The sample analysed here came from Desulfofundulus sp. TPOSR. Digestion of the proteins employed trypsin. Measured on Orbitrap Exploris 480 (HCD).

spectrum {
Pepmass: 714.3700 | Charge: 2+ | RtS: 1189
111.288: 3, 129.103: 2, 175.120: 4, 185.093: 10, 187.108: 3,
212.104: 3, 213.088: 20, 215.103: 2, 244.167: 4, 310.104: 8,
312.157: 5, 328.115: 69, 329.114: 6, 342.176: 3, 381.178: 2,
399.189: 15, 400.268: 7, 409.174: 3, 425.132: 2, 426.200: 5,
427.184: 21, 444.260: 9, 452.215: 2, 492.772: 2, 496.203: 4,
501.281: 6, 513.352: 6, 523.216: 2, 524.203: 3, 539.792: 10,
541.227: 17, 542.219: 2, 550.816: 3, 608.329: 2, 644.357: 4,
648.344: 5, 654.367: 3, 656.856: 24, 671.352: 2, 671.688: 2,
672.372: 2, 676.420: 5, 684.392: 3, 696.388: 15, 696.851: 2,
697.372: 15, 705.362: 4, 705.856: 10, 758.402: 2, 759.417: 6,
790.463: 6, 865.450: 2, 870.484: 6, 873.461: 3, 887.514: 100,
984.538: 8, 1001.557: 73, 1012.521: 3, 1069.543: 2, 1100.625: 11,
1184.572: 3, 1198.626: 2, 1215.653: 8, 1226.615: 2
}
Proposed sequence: DPDVNPNYIRPK (prob. 99%)
Modifications: none
Molecular formula: C63H98N18O20
Calculated monoisotopic mass: 1426.7205 Da
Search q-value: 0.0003
Peptide ends: one end was not made by the enzyme
Residues the ladder does not order: P11-K12
Peaks accounted for:
129.103 → y1-H2O
185.093 → a2
187.108 → internal-DV-CO
212.104 → internal-NP
213.088 → b2
215.103 → internal-DV
244.167 → y2
310.104 → b3-H2O
312.157 → internal-PDV
328.115 → b3
399.189 → a4
400.268 → y3
409.174 → b4-H2O
426.200 → internal-PDVN
427.184 → b4
444.260 → y7^2
492.772 → y8-NH3^2
501.281 → y8^2
513.352 → y4
523.216 → b5-H2O
524.203 → b5-NH3
541.227 → b5
550.816 → y9^2
608.329 → y10^2
644.357 → internal-PNYIR
648.344 → y11-NH3^2
656.856 → y11^2
676.420 → y5
705.362 → precursor-H2O^2
705.856 → precursor-NH3^2
790.463 → y6
870.484 → y7-NH3
887.514 → y7
984.538 → y8-NH3
1001.557 → y8
1100.625 → y9
1184.572 → b10
1198.626 → y10-NH3
1215.653 → y10